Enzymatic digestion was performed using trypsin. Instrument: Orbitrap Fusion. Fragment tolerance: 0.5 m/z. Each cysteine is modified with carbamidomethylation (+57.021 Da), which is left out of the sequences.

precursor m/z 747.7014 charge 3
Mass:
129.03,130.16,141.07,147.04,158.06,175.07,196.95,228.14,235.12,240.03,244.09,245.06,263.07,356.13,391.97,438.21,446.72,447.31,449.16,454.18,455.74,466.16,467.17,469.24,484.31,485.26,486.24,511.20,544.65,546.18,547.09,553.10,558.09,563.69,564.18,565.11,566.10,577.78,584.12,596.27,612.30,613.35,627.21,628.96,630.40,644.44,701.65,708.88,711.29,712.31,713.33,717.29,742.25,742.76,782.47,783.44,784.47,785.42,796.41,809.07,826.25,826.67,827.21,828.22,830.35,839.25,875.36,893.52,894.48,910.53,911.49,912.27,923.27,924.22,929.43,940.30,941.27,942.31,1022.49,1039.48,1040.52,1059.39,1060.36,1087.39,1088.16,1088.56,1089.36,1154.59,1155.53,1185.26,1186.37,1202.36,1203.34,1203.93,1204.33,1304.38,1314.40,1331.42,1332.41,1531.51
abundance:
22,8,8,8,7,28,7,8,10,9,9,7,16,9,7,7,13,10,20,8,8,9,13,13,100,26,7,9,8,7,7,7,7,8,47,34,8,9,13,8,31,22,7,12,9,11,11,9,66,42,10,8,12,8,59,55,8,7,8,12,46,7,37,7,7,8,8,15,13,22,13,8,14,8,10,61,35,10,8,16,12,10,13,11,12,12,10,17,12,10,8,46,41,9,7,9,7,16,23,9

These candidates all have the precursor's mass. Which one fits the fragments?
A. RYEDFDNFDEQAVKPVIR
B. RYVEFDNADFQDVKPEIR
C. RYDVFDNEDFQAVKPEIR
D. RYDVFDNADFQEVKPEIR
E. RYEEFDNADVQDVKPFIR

Answer: A
Match counts for b and y ions: 22 for A, 5 for B, 12 for C, 6 for D and 7 for E.

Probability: 0.99
Labelled peaks: 175.07 -> y_1+, 484.31 -> y_4+, 612.30 -> y_5+, 782.47 -> y_7+, 391.97 -> y_7++, 910.53 -> y_8+, 455.74 -> y_8++, 1039.48 -> y_9+, 1154.59 -> y_10+, 577.78 -> y_10++, 708.88 -> y_12++, 839.25 -> y_14++, 449.16 -> b_3+, 564.18 -> b_4+, 711.29 -> b_5+, 826.25 -> b_6+, 940.30 -> b_7+, 1087.39 -> b_8+, 544.65 -> b_8++, 1202.36 -> b_9+, 1331.42 -> b_10+, 158.06 -> y_1-NH3+, 893.52 -> y_8-NH3+, 1022.49 -> y_9-NH3+, 830.35 -> y_14-H2O++, 546.18 -> b_4-H2O+, 547.09 -> b_4-NH3+, 923.27 -> b_7-NH3+, 1314.40 -> b_10-NH3+, 129.03 -> a_1+, 1059.39 -> a_8+, 356.13 -> b_5++ or y_6++, 511.20 -> y_13+++ or y_9-H2O++, 485.26 -> y_4+ iso1, 911.49 -> y_8+ iso1, 924.22 -> b_7-NH3+ iso1, 941.27 -> b_7+ iso1, 1040.52 -> y_9+ iso1, 1155.53 -> y_10+ iso1, 1203.34 -> b_9+ iso1